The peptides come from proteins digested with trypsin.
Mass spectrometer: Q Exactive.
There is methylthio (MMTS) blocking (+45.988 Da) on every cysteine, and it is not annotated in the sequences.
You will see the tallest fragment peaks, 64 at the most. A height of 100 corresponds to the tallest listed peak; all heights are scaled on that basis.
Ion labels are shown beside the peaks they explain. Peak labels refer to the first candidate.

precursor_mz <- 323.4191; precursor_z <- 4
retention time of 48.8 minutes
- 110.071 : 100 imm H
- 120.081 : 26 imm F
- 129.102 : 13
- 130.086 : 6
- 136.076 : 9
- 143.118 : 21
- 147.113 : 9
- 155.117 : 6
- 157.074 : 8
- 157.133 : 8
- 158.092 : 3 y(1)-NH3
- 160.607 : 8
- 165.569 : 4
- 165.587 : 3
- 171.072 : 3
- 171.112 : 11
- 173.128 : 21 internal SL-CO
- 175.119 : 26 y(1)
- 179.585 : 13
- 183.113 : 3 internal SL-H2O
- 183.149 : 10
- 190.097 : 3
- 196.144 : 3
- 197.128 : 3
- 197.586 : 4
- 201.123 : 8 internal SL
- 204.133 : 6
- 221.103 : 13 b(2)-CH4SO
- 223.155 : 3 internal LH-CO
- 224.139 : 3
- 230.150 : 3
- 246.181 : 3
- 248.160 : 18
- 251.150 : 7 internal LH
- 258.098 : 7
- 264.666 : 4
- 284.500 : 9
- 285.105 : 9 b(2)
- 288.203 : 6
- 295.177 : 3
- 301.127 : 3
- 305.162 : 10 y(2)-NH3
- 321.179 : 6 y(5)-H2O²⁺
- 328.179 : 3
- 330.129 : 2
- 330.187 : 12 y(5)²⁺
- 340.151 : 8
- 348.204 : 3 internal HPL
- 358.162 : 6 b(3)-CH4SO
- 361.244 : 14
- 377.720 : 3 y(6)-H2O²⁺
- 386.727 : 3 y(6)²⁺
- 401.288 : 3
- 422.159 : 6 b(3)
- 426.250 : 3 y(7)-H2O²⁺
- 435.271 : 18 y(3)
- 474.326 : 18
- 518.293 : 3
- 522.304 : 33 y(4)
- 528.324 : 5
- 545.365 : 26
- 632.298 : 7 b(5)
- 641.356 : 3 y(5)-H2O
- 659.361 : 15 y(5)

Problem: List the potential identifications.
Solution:
* M(+15.99)HHPLHSLFR (confident)

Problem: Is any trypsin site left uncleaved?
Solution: No missed cleavages.